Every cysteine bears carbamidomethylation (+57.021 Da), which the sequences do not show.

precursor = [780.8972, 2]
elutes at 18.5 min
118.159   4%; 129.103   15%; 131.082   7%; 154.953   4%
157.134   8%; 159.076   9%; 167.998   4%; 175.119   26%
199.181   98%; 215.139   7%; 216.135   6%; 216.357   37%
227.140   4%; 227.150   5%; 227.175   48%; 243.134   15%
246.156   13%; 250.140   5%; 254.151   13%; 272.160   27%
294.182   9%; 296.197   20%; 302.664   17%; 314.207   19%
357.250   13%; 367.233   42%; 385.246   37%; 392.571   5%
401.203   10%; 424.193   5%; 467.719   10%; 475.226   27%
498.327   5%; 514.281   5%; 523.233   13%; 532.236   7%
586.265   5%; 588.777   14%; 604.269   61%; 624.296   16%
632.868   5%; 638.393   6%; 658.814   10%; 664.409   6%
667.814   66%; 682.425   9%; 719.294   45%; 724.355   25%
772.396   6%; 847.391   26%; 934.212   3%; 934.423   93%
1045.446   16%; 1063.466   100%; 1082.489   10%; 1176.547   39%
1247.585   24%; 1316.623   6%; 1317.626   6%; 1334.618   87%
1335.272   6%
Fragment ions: 175.119 (y1 +R), 475.226 (y4 +GNE), 604.269 (y5 +E), 719.294 (y6 +D), 847.391 (y7 +K), 934.423 (y8 +S), 467.719 (y8++), 1063.466 (y9 +E), 532.236 (y9++), 1176.547 (y10 +I), 588.777 (y10++), 1247.585 (y11 +A), 624.296 (y11++), 1334.618 (y12 +S), 667.814 (y12++), 724.355 (y13++ +I), 227.175 (b2 +II), 314.207 (b3 +S), 385.246 (b4 +A), 498.327 (b5 +I), 1045.446 (y9-H2O), 523.233 (y9-H2O++), 658.814 (y12-H2O++), 296.197 (b3-H2O), 367.233 (b4-H2O), 199.181 (a2), 357.250 (a4), 131.082 (int. SA-CO), 159.076 (int. SA), 215.139 (int. IE-CO), 216.135 (int. SK), 243.134 (int. IE), 254.151 (int. ISA-H2O), 272.160 (int. ISA), 401.203 (int. SAIE)
Sequence: IISAIESKDEGNER, 0.99
Modified residues: none; Precursor mass error: +0.5 ppm; Matched intensity: 84%; Bonds covered: 11 of 13; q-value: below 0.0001; Source protein: 14-3-3 protein epsilon (EmuJ_000231300, A0A087W1V5); Residues: 69-82; Neutral mass: 1559.780 Da

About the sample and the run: The sample comes from Echinococcus multilocularis. Sample details: material: metacestode vesicle tissue; method: nanoLC C18, Q Exactive, data-dependent label-free. The protease used was trypsin. Fragmentation: HCD.